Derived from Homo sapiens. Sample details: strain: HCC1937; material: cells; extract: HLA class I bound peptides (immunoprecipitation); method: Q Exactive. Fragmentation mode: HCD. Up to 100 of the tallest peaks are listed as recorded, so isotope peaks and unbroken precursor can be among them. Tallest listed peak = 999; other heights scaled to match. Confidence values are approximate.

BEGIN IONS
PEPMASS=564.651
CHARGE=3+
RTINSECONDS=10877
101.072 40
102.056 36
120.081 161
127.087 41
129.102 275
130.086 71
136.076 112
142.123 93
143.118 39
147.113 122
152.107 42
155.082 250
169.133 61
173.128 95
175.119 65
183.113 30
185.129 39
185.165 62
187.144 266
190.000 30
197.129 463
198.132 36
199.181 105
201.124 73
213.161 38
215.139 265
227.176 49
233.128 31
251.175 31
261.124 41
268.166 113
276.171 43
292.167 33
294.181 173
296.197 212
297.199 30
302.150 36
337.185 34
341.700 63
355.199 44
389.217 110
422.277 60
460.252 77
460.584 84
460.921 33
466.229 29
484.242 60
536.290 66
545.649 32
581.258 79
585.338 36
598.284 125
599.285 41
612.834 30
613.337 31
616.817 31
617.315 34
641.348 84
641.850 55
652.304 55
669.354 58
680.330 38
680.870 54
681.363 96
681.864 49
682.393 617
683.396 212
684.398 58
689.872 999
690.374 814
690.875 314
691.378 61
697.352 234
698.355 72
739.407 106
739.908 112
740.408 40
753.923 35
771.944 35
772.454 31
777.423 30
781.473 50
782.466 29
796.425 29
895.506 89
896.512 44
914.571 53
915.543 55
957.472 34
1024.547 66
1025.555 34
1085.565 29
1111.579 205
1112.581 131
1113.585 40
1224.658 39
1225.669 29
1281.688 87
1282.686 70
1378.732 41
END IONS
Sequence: LTVPGLSENVPYKFK (0.99)
Molecular formula: C80H126N18O22 | Calculated monoisotopic mass: 1690.9294 Da | Share of listed intensity explained: 82% | Bond coverage: 12 of 14 | From protein: Integrin beta-4 (ITGB4, P16144) | Species: Homo sapiens | Precursor neutral mass: 1690.931 Da
Fragment annotation:
689.87 y12++
690.37 y12++ isotope
682.39 y5+
197.13 b2-H2O+
690.88 y12++ 2nd isotope
129.10 y1-H2O+
187.14 a2+
215.14 b2+
155.08 internal PG
683.40 y5+ isotope
296.20 b3-H2O+
1111.58 y9+
294.18 y2+
120.08 imm(F)
1112.58 y9+ isotope
598.28 internal PGLSEN
147.11 y1+
268.17 internal PGL
739.91 y13++ isotope
136.08 imm(Y)
389.22 internal PYK
739.41 y13++
681.36 y12-NH3++
173.13 internal TV-CO
895.51 y7+
1281.69 y11+
460.58 y12+++ isotope
641.35 y11++
460.25 y12+++
201.12 internal TV
130.09 y1-NH3+
1282.69 y11+ isotope
536.29 internal PYKF
1024.55 y8+
341.70 y5++
691.38 y12++ 3rd isotope
484.24 internal PGLSE
422.28 y3+
684.40 y5+ 2nd isotope
641.85 y11++ isotope
680.87 y12-H2O++
681.86 y12-NH3++ isotope
896.51 y7+ isotope
355.20 internal TVPG
276.17 y2-H2O+
1378.73 y12+
261.12 internal PY
599.29 internal PGLSEN isotope
127.09 internal PG-CO
740.41 y13++ 2nd isotope
1113.59 y9+ 2nd isotope
1224.66 y10+
102.06 imm(E)
198.13 b2-H2O+ isotope
585.34 y4+
1025.56 y8+ isotope
460.92 y12+++ 2nd isotope
292.17 internal YK
233.13 internal PY-CO
613.34 y10++ isotope
612.83 y10++
183.11 internal TV-H2O
297.20 b3-H2O+ isotope
1225.67 y10+ isotope